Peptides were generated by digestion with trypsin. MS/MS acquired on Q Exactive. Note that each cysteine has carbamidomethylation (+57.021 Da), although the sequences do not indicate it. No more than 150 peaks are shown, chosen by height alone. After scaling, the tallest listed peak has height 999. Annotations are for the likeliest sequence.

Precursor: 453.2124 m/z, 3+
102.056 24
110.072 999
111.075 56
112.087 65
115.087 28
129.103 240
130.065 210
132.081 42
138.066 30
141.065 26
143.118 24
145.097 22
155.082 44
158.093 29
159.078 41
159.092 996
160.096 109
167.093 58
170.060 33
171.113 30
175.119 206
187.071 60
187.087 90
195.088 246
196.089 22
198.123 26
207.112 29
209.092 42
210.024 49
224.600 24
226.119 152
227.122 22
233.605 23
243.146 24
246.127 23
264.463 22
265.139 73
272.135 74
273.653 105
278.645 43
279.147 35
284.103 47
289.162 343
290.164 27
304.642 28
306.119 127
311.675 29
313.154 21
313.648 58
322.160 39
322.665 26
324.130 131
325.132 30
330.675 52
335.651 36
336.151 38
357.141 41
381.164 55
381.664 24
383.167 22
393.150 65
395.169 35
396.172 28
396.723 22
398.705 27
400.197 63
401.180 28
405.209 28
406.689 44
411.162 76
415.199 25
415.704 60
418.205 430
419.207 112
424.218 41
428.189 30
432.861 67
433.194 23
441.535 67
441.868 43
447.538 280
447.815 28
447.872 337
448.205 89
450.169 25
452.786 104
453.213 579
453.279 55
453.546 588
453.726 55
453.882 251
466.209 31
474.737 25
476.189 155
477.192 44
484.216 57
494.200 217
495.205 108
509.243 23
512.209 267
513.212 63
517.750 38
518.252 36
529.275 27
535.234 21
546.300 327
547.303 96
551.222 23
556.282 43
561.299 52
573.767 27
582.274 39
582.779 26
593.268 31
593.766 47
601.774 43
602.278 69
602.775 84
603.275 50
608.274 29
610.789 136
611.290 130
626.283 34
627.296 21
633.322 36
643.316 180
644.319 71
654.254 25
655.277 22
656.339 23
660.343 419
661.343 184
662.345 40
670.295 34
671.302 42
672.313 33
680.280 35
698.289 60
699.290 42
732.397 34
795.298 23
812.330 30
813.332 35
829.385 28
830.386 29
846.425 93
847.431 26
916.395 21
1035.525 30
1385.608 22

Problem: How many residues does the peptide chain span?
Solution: The peptide is 11 residues long.

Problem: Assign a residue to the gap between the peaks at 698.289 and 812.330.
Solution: The interval measures 114.041 and matches asparagine (N), residue mass 114.043.

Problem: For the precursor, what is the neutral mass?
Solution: Take the m/z, subtract 1.00728, multiply what remains by 3, and you get 1356.615 Da.

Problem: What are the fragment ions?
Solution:
102.056,immonium E
110.072,immonium H
111.075,immonium H isotope
112.087,immonium R-NH3
158.093,y1-NH3
159.078,int(GE-CO)
159.092,immonium W
160.096,immonium W isotope
167.093,a2
175.119,y1
187.071,int(GE)
195.088,b2
196.089,b2 isotope
243.146,int(NK)
265.139,y4-NH3++
272.135,y2-NH3
273.653,y4++
289.162,y2
290.164,y2 isotope
306.119,b3-H2O
322.160,y5-NH3++
322.665,y5-NH3++ isotope
324.130,b3
325.132,b3 isotope
330.675,y5++
383.167,a4
393.150,b4-H2O
400.197,y3-H2O
401.180,y3-NH3
411.162,b4
415.199,y6-NH3++
418.205,y3
419.207,y3 isotope
447.538,p-NH3+++
447.872,p-NH3+++ isotope
448.205,p-NH3+++ 2nd isotope
453.213,p+++
453.546,p+++ isotope
453.882,p+++ 2nd isotope
484.216,a5
494.200,b5-H2O
495.205,b5-H2O isotope
509.243,y8-NH3++
512.209,b5
513.212,b5 isotope
517.750,y8++
518.252,y8++ isotope
529.275,y4-NH3
535.234,b9++
546.300,y4
547.303,y4 isotope
573.767,y9-NH3++
582.274,y9++
582.779,y9++ isotope
602.278,y10-NH3++
602.775,y10-NH3++ isotope
603.275,y10-NH3++ 2nd isotope
610.789,y10++
611.290,y10++ isotope
643.316,y5-NH3
644.319,y5-NH3 isotope
660.343,y5
661.343,y5 isotope
662.345,y5 2nd isotope
670.295,a6
680.280,b6-H2O
698.289,b6
699.290,b6 isotope
812.330,b7
846.425,y6
847.431,y6 isotope

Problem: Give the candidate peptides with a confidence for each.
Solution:
1. HGESTWNKENR (99%)